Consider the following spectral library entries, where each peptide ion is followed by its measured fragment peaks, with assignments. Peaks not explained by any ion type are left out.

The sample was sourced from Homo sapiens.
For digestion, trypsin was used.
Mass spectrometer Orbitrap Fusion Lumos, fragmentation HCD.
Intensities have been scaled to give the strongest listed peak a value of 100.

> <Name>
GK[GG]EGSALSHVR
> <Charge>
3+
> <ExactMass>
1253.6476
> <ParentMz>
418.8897
{"mz": 955.484, "i": 7.60} "y9"
{"mz": 826.450, "i": 8.91} "y8"
{"mz": 769.431, "i": 6.47} "y7"
{"mz": 682.400, "i": 8.51} "y6"
{"mz": 644.296, "i": 7.60} "b6"
{"mz": 626.292, "i": 5.77} "b6-H2O"
{"mz": 611.363, "i": 35.62} "y5"
{"mz": 498.279, "i": 100.00} "y4"
{"mz": 481.257, "i": 8.55} "y4-NH3"
{"mz": 478.248, "i": 13.35} "y9(2+)"
{"mz": 469.246, "i": 26.03} "y9-H2O(2+)"
{"mz": 413.732, "i": 13.82} "y8(2+)"
{"mz": 411.246, "i": 31.93} "y3"
{"mz": 399.886, "i": 7.15} "y10(3+)"
{"mz": 385.216, "i": 6.82} "y7(2+)"
{"mz": 341.704, "i": 7.74} "y6(2+)"
{"mz": 306.186, "i": 13.40} "y5(2+)"
{"mz": 300.167, "i": 5.37} "b2"
{"mz": 274.188, "i": 10.85} "y2"
{"mz": 249.642, "i": 11.15} "y4(2+)"
{"mz": 235.107, "i": 13.15} "b4-NH3(2+)"
{"mz": 225.099, "i": 8.11} "int(SH)"
{"mz": 206.126, "i": 11.32} "y3(2+)"
{"mz": 175.118, "i": 32.08} "y1"
{"mz": 159.077, "i": 4.59} "int(SA)"
Estimated probability: 0.99